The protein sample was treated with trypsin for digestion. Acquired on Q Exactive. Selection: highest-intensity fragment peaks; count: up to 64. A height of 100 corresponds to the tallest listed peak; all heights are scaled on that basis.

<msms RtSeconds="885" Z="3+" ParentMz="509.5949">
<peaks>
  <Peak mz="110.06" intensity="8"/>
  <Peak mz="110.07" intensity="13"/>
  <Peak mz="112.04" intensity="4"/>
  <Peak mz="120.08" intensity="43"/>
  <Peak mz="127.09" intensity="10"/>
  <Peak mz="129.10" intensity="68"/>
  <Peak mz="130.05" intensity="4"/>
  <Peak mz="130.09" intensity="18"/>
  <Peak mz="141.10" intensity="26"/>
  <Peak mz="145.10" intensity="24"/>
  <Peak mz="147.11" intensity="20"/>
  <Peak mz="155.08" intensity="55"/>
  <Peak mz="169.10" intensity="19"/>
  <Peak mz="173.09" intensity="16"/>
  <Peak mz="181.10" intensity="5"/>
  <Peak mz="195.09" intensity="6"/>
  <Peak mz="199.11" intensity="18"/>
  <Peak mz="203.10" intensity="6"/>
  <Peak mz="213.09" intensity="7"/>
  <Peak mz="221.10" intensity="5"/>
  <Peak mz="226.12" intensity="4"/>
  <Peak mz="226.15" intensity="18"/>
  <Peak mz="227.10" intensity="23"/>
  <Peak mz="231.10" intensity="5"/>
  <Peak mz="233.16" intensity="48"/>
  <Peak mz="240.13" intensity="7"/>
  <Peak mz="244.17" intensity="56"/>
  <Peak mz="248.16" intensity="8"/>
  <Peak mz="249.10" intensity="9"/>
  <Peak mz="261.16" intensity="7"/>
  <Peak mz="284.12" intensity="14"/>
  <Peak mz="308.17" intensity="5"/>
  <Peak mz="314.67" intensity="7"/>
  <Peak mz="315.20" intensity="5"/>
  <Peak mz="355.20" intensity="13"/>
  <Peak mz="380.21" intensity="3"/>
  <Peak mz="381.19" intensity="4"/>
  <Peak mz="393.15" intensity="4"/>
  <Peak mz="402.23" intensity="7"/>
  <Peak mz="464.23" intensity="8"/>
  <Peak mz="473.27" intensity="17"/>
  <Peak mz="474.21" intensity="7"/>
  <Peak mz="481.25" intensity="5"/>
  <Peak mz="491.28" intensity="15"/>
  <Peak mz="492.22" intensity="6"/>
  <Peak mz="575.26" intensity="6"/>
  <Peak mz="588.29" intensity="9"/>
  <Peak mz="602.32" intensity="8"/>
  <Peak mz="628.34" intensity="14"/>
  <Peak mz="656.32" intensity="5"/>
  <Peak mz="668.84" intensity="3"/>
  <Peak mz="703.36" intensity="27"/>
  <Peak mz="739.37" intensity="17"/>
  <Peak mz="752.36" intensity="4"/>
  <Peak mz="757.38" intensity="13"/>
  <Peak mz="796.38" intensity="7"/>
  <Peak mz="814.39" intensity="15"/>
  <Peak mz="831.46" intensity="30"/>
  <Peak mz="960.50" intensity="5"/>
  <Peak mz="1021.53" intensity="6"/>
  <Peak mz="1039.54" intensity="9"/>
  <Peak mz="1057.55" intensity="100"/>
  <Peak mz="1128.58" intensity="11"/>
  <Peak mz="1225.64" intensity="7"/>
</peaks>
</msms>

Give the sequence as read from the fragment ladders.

Precursor record: m/z 509.5949 | charge 3+ | neutral mass 1525.763 Da.

y series, read from the C-terminus, beginning at water plus a proton (19.018):
y1 147.11: +128.09 = K
y2 244.17: +97.06 = P
y3 315.20: +71.03 = A
y4 402.23: +87.03 = S
y5 473.27: +71.04 = A
y6 602.32: +129.05 = E
y7 703.36: +101.04 = T
y8 831.46: +128.10 = K
y9 960.50: +129.04 = E
y10 1057.55: +97.05 = P
y11 1128.58: +71.03 = A
y12 1225.64: +97.06 = P
Last y ion to MH+: 301.13 = an unassigned stretch

So far the sequence reads {301.13}PAPEKTEASAPK, with masses in place of the unread parts.

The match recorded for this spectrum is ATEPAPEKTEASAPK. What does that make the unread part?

ATE accounts for the 301.13 gap (calc. 301.127).
Whole peptide: calculated 1525.762 Da, measured 1525.763.

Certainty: 99%
Annotated peaks: 129.10: y1-H2O; 130.09: y1-NH3; 141.10: int. PA-CO; 145.10: a2; 147.11: y1; 155.08: b2-H2O; 169.10: int. PA; 173.09: b2; 199.11: int. EP-CO; 203.10: int. TE-CO; 213.09: int. TE-H2O; 226.15: y2-H2O; 227.10: int. EP; 231.10: int. TE; 244.17: y2; 284.12: b3-H2O; 315.20: y3; 355.20: int. PEK; 402.23: y4; 473.27: y5; 602.32: y6; 656.32: int. PEKTEA; 668.84: y13-H2O++; 703.36: y7; 831.46: y8; 960.50: y9; 1039.54: y10-H2O; 1057.55: y10; 1128.58: y11; 1225.64: y12